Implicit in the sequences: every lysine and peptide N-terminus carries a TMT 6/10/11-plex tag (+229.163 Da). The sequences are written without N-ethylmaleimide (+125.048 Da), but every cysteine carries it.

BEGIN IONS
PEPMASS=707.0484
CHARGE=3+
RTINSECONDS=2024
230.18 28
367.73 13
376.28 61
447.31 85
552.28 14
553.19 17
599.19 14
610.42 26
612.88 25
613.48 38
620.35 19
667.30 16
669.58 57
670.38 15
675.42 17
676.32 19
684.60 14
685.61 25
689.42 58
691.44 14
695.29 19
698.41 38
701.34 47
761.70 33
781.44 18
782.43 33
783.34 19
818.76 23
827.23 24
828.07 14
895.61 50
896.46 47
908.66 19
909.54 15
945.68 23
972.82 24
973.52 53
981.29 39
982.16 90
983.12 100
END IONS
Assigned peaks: 669.58 is y11^2 or b10^2, 685.61 is b4, 701.34 is p-H2O^3, 761.70 is b12^2, 782.43 is y6, 783.34 is y6 isotope, 827.23 is b13^2, 895.61 is y7, 908.66 is b14^2
What it could be: {"VLSRPNAQELPSMYQ[Deamidated]R": "unlikely, 30%", "VLSRPNAQELPSMYQR selected as M+1": "unlikely, 25%", "VLSRPN[Deamidated]AQELPSMYQR": "unlikely, 10%", "VLSR[Deamidated]PNAQELPSMYQR": "unlikely, 10%"}
Observed mass: 2118.123 Da

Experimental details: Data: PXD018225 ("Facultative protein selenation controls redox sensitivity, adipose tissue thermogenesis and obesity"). The sample was obtained from Mus musculus. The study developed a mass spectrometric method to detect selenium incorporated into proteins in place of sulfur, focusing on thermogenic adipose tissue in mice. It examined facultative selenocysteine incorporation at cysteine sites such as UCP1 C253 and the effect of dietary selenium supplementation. Digest: trypsin. Acquisition details: instrument LTQ Orbitrap Velos, fragmentation CID. Fragments were measured at unit resolution, so match them within 0.5 m/z.